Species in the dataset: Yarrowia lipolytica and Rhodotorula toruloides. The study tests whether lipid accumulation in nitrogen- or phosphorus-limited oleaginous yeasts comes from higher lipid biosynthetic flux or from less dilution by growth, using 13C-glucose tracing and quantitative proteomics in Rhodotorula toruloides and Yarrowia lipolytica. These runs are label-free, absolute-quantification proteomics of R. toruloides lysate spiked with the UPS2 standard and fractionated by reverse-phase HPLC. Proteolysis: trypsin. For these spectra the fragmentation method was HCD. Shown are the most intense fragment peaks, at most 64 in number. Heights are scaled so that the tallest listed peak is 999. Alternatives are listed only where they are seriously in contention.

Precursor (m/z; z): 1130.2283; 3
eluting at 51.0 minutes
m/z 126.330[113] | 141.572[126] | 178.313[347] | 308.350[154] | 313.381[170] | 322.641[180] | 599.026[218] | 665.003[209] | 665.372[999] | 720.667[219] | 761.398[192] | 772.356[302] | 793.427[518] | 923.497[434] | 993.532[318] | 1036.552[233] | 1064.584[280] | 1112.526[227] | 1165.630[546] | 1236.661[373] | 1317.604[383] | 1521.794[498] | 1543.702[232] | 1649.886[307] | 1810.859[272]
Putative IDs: {"LPGDAHSSPSPSPSPEPVAGPSTATATVQPPAGPAR": "very likely, 90%"}
Modifications: none
Chemical formula: C146H230N42O51
Calculated monoisotopic mass: 3387.6695 Da
Intensity explained: 78%
Observed mass: 3387.663 Da
Fragment assignments: y7 at 665.372, y8 at 793.427, y10 at 993.532, y11 at 1064.584, y12 at 1165.630, y13 at 1236.661, y16 at 1521.794, y16++ at 761.398, y18 at 1649.886, y20++ at 923.497, y22++ at 1036.552, b14 at 1317.604, b16 at 1543.702, b16++ at 772.356, b19 at 1810.859, b24++ at 1112.526